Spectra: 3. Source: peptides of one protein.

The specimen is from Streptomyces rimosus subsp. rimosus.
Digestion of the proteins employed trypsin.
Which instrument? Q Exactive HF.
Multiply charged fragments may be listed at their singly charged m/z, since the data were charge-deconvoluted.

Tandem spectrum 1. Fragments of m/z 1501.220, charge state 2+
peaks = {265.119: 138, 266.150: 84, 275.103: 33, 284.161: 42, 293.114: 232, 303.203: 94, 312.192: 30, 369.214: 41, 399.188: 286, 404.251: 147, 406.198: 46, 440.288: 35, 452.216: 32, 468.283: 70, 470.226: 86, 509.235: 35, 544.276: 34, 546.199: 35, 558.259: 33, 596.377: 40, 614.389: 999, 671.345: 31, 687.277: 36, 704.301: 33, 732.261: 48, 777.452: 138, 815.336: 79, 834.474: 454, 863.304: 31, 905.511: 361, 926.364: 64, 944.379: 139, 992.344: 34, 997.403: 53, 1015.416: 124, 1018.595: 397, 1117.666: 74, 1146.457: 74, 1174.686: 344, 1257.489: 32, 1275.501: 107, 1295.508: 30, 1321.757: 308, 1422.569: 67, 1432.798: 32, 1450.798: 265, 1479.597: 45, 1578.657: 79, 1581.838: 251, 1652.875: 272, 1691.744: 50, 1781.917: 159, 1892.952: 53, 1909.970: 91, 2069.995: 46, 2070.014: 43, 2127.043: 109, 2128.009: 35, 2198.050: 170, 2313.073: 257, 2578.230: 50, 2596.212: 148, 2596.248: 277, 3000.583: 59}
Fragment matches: 303.203 is y3, 404.251 is y4, 614.389 is y6, 777.452 is y7, 834.474 is y8, 905.511 is y9, 1018.595 is y10, 1117.666 is y11, 1174.686 is y12, 1321.757 is y13, 1450.798 is y14, 1581.838 is y15, 1652.875 is y16, 1781.917 is y17, 1909.970 is y18, 2069.995 is y19, 2127.043 is y20, 2198.050 is y21, 2596.248 is y25, 293.114 is b2, 406.198 is b3, 596.377 is y6-H2O, 1432.798 is y14-H2O, 1892.952 is y18-NH3, 2578.230 is y25-H2O, 275.103 is b2-H2O, 671.345 is b6-H2O, 265.119 is a2, 266.150 is int PSV-H2O, 284.161 is int PSV, 312.192 is int PLT, 369.214 is int PLTG, 399.188 is int PSVD, 468.283 is int PLTGV, 470.226 is int PSVDA
Best hit: EYIPSVDAGC(cam)QEAMEFGVLAGYPLTGVK
How sure: 99%

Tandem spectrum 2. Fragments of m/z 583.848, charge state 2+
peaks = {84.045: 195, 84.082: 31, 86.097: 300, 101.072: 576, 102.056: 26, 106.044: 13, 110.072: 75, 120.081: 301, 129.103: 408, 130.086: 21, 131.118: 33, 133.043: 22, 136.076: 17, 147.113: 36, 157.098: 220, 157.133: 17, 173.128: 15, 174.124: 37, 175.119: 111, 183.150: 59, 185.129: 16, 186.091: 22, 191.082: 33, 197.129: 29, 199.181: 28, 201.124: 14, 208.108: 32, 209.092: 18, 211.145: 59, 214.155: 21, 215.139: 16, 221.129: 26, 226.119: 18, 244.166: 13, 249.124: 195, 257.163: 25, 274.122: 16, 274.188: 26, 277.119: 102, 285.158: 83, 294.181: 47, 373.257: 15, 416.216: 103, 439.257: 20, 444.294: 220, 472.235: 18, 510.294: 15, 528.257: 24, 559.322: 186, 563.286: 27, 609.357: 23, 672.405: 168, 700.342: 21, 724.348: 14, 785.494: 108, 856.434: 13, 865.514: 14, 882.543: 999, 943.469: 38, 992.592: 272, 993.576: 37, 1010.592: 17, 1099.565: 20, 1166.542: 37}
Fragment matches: 175.119 is y1, 274.188 is y2, 373.257 is y3, 444.294 is y4, 559.322 is y5, 672.405 is y6, 785.494 is y7, 882.543 is y8, 157.098 is b2, 285.158 is b3, 865.514 is y8-NH3, 993.576 is y9-NH3, 129.103 is a2, 257.163 is a3, 183.150 is int PL-CO, 211.145 is int PL, 226.119 is int QP, 439.257 is int PLLD, 510.294 is int PLLDA, 84.045 is immonium Q-NH3, 86.097 is immonium L/I, 101.072 is immonium Q
Best hit: GVQPLLDAVVR
How sure: 99%

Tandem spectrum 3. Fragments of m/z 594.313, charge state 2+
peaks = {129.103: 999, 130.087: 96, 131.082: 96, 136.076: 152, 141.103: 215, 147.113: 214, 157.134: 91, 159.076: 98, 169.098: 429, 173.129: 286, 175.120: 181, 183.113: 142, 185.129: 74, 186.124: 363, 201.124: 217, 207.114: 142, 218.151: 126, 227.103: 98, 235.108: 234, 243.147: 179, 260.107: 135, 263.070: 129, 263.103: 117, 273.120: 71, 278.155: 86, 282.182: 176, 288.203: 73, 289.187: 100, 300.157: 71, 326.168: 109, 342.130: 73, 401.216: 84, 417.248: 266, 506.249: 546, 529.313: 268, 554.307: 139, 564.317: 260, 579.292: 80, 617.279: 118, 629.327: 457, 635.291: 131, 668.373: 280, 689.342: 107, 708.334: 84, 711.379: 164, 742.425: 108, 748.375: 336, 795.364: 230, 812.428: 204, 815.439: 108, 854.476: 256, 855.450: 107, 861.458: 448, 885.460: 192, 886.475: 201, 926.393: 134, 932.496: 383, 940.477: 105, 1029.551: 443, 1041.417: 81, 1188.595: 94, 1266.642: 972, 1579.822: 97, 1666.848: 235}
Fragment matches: 147.113 is y1, 278.155 is y2, 506.249 is y4, 635.291 is y5, 748.375 is y6, 861.458 is y7, 932.496 is y8, 1029.551 is y9, 159.076 is b2, 129.103 is y1-H2O, 130.087 is y1-NH3, 617.279 is y5-H2O, 131.082 is a2, 282.182 is int PAL
Best hit: ASPALLEPMMK
How sure: 99%

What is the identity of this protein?
Elongation factor G (fusA1, A0ABY3Z3I9).

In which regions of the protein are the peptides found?
GVQPLLDAVVR (279-289), EYIPSVDAGCQEAMEFGVLAGYPLTGVK (549-576), ASPALLEPMMK (609-619).

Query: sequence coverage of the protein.
The protein has 706 residues and they cover 50 of them (7%).